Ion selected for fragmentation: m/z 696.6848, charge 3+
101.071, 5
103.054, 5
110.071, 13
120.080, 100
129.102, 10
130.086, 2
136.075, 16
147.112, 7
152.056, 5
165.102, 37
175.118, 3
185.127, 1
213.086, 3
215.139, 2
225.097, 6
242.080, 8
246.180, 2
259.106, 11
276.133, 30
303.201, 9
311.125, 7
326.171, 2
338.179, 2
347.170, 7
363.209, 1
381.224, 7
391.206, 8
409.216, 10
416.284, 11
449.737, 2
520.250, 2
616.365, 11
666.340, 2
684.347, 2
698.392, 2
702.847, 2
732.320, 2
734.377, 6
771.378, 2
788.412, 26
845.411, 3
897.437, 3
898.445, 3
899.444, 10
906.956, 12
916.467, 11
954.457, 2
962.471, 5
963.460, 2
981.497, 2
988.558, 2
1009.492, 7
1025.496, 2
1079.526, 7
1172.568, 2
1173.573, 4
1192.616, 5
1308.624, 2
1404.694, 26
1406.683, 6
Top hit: FQALSHPDLYQGDAELGVK (very high, 99%)
Formula: C94H142N24O30
Calculated monoisotopic mass: 2087.0324 Da
Error: +0.1 ppm
Intensity explained: 72%
Bond coverage: 13 of 18
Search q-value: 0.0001
Species: Vibrio cholerae
What each peak is:
101.071, 5 = immonium Q
103.054, 5 = none
110.071, 13 = immonium H
120.080, 100 = immonium F
129.102, 10 = y1-H2O
130.086, 2 = y1-NH3
136.075, 16 = immonium Y
147.112, 7 = y1
152.056, 5 = none
165.102, 37 = none
175.118, 3 = none
185.127, 1 = int AL
213.086, 3 = int PD
215.139, 2 = none
225.097, 6 = int SH
242.080, 8 = none
246.180, 2 = y2
259.106, 11 = b2-NH3
276.133, 30 = b2
303.201, 9 = y3
311.125, 7 = none
326.171, 2 = int PDL
338.179, 2 = int LSH
347.170, 7 = b3
363.209, 1 = none
381.224, 7 = none
391.206, 8 = none
409.216, 10 = int ALSH
416.284, 11 = y4
449.737, 2 = y9-H2O²⁺
520.250, 2 = none
616.365, 11 = y6
666.340, 2 = b6-H2O
684.347, 2 = b6
698.392, 2 = none
702.847, 2 = y13²⁺
732.320, 2 = none
734.377, 6 = none
771.378, 2 = y14²⁺
788.412, 26 = y8
845.411, 3 = none
897.437, 3 = none
898.445, 3 = none
899.444, 10 = y9-NH3
906.956, 12 = y17²⁺
916.467, 11 = y9
954.457, 2 = none
962.471, 5 = none
963.460, 2 = none
981.497, 2 = none
988.558, 2 = none
1009.492, 7 = none
1025.496, 2 = none
1079.526, 7 = y10
1172.568, 2 = b10
1173.573, 4 = none
1192.616, 5 = y11
1308.624, 2 = none
1404.694, 26 = y13
1406.683, 6 = none

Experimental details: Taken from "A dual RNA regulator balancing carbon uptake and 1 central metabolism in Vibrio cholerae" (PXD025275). The sample was taken from Vibrio cholerae O1 biovar El Tor str. N16961. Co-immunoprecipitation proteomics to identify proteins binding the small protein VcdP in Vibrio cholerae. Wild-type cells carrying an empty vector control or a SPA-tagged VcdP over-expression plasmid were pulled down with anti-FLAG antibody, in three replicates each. Conditions of this sample: material: cell lysate immunoprecipitate; genotype: wild type with SPA-tagged vcdP over-expression plasmid; treatment: anti-FLAG pull-down; medium: LB; time: mid-log phase. For digestion, trypsin was used. MS instrument: Q Exactive Plus | fragmentation: HCD.